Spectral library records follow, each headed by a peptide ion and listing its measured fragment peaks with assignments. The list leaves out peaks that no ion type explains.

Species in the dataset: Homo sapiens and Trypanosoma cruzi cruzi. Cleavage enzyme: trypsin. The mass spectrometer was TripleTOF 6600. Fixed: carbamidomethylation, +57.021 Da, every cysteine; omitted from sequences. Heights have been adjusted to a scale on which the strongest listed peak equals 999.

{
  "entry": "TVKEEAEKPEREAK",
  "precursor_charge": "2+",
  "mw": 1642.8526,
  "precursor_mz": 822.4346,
  "mz": [129.104, 503.296, 587.294, 658.330, 713.869, 729.380, 857.480, 915.483, 986.531, 1057.554, 1186.616, 1315.653, 1443.745, 1497.768, 1643.864],
  "intensity": [18, 12, 14, 14, 10, 43, 20, 13, 17, 28, 24, 40, 36, 10, 999],
  "ann": ["y1-H2O", "y4", "b5", "b6", "b12++", "y6", "y7", "b8", "y8", "y9", "y10", "y11", "y12", "b13", "prec"]
}
ID confidence: 0.99

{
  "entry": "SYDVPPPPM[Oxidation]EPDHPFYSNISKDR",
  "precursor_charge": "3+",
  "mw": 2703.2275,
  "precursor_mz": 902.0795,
  "mz": [110.071, 175.120, 223.110, 251.102, 366.128, 437.203, 465.195, 534.251, 544.240, 562.245, 618.353, 732.402, 819.423, 853.393, 982.505, 1111.530, 1129.560, 1226.621, 1346.641, 1363.683, 1884.875, 1948.876, 2045.938, 2078.995, 2142.997, 2176.046, 2223.038, 2240.042],
  "intensity": [14, 28, 177, 121, 734, 37, 51, 28, 11, 12, 11, 20, 34, 23, 31, 26, 45, 117, 17, 138, 22, 39, 148, 89, 214, 88, 17, 999],
  "ann": ["immonium H", "y1", "a2", "b2", "b3", "a4", "b4", "a5", "b5-H2O", "b5", "y5", "y6", "y7", "b8", "y8", "y19-H2O++", "y9", "y10", "y11-NH3", "y11", "y16-CH4SO", "y16", "y17", "y18-CH4SO", "y18", "y19-CH4SO", "y19-NH3", "y19"]
}
ID confidence: 0.99

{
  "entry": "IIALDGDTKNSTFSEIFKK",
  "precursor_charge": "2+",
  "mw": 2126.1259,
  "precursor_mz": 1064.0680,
  "mz": [120.080, 129.104, 147.112, 199.180, 227.176, 275.204, 298.214, 422.280, 526.319, 535.362, 698.376, 751.439, 1007.514, 1086.565, 1200.613, 1212.620, 1229.647, 1328.727, 1376.702, 1429.794, 1601.822, 1829.926, 1900.986, 2127.139],
  "intensity": [19, 68, 11, 42, 57, 26, 69, 42, 15, 30, 42, 27, 22, 30, 90, 12, 19, 26, 19, 60, 42, 40, 61, 999],
  "ann": ["immonium F", "y1-H2O", "y1", "a2", "b2", "y2", "b3", "y3", "b5", "y4", "b7", "y6", "y18++", "y9", "y10", "b12-NH3", "b12", "y11", "b13", "y12", "y14", "y16", "y17", "prec"]
}
ID confidence: 0.99

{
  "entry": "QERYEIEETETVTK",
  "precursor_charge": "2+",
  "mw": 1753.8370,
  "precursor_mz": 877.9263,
  "mz": [129.102, 147.114, 230.152, 248.160, 347.234, 448.281, 581.267, 695.807, 706.318, 819.405, 948.455, 1077.481, 1178.552, 1307.587, 1390.611, 1408.608],
  "intensity": [391, 195, 251, 999, 308, 307, 220, 292, 283, 194, 448, 680, 428, 744, 609, 654],
  "ann": ["y1-H2O", "y1", "y2-H2O", "y2", "y3", "y4", "b9-NH3++", "b11-H2O++", "b5", "b6", "b7", "b8", "b9", "b10", "b11-H2O", "b11"]
}
ID confidence: 0.99

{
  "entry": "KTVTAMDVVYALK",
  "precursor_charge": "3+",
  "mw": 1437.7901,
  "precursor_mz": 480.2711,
  "mz": [104.053, 129.102, 130.086, 136.077, 147.114, 247.076, 260.198, 263.139, 272.163, 297.186, 311.206, 329.218, 331.234, 334.173, 348.194, 412.257, 430.266, 433.241, 447.259, 473.305, 483.295, 494.297, 501.306, 593.370, 632.343, 692.435, 729.365, 747.371, 807.462, 828.437, 846.439, 938.504, 945.505, 1009.539],
  "intensity": [265, 66, 36, 48, 81, 47, 127, 37, 14, 14, 16, 35, 152, 209, 34, 39, 47, 28, 19, 39, 231, 803, 784, 911, 123, 370, 46, 999, 630, 41, 330, 45, 30, 16],
  "ann": ["immonium M", "y1-H2O", "y1-NH3", "immonium Y", "y1", "MD internal", "y2", "VY internal", "VTA internal", "y5++", "b3-H2O", "b3", "y3", "VYA internal", "YAL internal", "b4-H2O", "b4", "VVYA internal", "VYAL internal", "a5", "b5-H2O", "y4", "b5", "y5", "b6", "y6", "b7-H2O", "b7", "y7", "b8-H2O", "b8", "y8", "b9", "y9"]
}
ID confidence: 0.99